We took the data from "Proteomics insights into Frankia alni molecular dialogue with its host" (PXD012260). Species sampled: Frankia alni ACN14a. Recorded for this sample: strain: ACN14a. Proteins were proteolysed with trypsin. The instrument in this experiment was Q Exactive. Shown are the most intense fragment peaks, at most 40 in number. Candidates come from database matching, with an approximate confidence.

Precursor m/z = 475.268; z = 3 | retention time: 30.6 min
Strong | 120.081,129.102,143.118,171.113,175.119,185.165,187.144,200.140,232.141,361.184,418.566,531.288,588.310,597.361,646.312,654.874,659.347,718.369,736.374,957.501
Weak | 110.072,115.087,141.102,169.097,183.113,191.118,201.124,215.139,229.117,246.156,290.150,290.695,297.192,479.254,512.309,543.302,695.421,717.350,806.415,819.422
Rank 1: AVPAKPTLDGIEGR
Match confidence: 99%
Close rivals: none
Molecular formula: C62H106N18O20; Matched intensity: 52%; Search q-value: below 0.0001; Source protein: Valine--tRNA ligase (valS, Q0RP11); Protein's organism: Frankia alni; Order taken from the database: A1-V2, P3-A4, P6-L8, G10-I11
Annotated peaks: 175.119 -> y1, 232.141 -> y2, 361.184 -> y3, 531.288 -> y5, 646.312 -> y6, 957.501 -> y9, 479.254 -> y9(2+), 543.302 -> y10(2+), 418.566 -> y12(3+), 171.113 -> b2, 143.118 -> a2, 141.102 -> PA-CO internal, 169.097 -> PA internal, 187.144 -> TL-CO internal, 200.140 -> AK internal, 201.124 -> LD-CO internal, 215.139 -> TL internal, 229.117 -> LD internal, 297.192 -> PAK internal